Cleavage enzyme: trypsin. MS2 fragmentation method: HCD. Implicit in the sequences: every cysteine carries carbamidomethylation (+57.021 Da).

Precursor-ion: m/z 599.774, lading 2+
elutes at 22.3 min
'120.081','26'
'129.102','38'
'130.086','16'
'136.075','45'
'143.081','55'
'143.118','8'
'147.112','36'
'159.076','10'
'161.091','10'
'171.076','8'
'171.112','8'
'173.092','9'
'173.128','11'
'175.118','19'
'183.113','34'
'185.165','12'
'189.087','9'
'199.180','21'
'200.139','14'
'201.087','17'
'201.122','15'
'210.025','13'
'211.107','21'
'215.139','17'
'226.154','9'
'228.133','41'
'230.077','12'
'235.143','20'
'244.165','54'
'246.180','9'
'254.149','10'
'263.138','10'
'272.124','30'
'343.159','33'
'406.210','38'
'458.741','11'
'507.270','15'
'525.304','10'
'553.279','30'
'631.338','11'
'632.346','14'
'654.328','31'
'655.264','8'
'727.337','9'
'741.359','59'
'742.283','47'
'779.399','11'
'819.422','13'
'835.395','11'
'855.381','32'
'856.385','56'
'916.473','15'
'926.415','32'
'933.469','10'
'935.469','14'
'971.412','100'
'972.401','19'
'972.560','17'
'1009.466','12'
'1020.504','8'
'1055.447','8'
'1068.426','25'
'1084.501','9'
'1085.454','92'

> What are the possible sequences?
INDDSTFCVK
Estimated confidence: 99%

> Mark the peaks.
120.081 Imm-F; 129.102 y1-H2O; 130.086 y1-NH3; 147.112 y1; 161.091 internal ST-CO; 171.076 internal ST-H2O; 189.087 internal ST; 200.139 a2; 211.107 b2-NH3; 228.133 b2; 230.077 internal ND; 246.180 y2; 343.159 b3; 406.210 y3; 553.279 y4; 654.328 y5; 741.359 y6; 856.385 y7; 971.412 y8; 1068.426 y9-NH3; 1085.454 y9